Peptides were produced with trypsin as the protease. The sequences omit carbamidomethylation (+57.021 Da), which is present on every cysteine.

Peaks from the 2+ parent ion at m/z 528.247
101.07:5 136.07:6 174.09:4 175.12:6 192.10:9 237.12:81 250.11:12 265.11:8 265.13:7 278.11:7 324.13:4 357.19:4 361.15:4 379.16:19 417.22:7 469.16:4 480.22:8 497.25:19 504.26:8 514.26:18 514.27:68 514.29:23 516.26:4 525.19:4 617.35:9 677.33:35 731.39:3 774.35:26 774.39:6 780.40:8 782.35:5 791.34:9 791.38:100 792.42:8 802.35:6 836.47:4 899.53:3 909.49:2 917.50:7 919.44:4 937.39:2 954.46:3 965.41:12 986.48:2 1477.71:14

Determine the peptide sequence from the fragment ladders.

The precursor ion (m/z 528.247, charge 2+) has a neutral mass of 1054.479 Da.

Reading the y ions from the C-terminus, with water plus a proton (19.018) as the start:
y1 175.12: +156.10 = R
y3 417.22: +242.10 = a mass that would fit N + Q
y4 514.27: +97.05 = P
y5 677.33: +163.06 = Y
y6 791.38: +114.05 = N
y7 954.46: +163.08 = Y
MH+ minus the last y ion: 101.03 = T

With a proton (1.007) as the starting point, the b ladder from the N-terminus reads:
b2 265.11: +264.10 = a mass that would fit T + Y
b3 379.16: +114.05 = N

So far the sequence reads TYNYP(242.10 Da)R, with masses in place of the unread parts.

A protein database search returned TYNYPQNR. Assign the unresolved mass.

The gap of 242.10 is QN, calculated 242.102.
The whole peptide comes to 1054.483 Da, against 1054.479 measured.

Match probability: 0.99
Annotated peaks: y1 +R at 175.12, y3 +QN at 417.22, y4 +P at 514.27, y5 +Y at 677.33, y6 +N at 791.38, y7 +Y at 954.46, b2 +TY at 265.11, b3 +N at 379.16, y4-NH3 at 497.25, y6-NH3 at 774.35, b3-H2O at 361.15, b4-NH3 at 525.19, a2 at 237.12, Imm-Y at 136.07